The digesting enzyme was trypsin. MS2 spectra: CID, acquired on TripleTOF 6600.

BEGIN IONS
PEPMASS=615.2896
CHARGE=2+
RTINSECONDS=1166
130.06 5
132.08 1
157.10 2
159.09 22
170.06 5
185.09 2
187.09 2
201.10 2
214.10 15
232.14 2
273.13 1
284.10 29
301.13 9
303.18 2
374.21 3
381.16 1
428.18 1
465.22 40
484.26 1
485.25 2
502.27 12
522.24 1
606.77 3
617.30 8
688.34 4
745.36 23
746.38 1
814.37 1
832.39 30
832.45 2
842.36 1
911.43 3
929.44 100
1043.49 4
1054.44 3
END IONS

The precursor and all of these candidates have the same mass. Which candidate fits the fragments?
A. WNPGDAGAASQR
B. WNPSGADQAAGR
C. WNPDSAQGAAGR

The answer is B.

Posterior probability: 0.99
Fragment ions:
mz,ion
157.10,internal PS-CO
159.09,imm. W
185.09,internal PS
232.14,y2
273.13,a2
284.10,b2-NH3
301.13,b2
303.18,y3
374.21,y4
381.16,b3-NH3
428.18,internal PSGAD
465.22,y10++
502.27,y5
522.24,y11++
606.77,precursor-NH3++
617.30,y6
688.34,y7
745.36,y8
814.37,y9-H2O
832.39,y9
911.43,y10-H2O
929.44,y10
1043.49,y11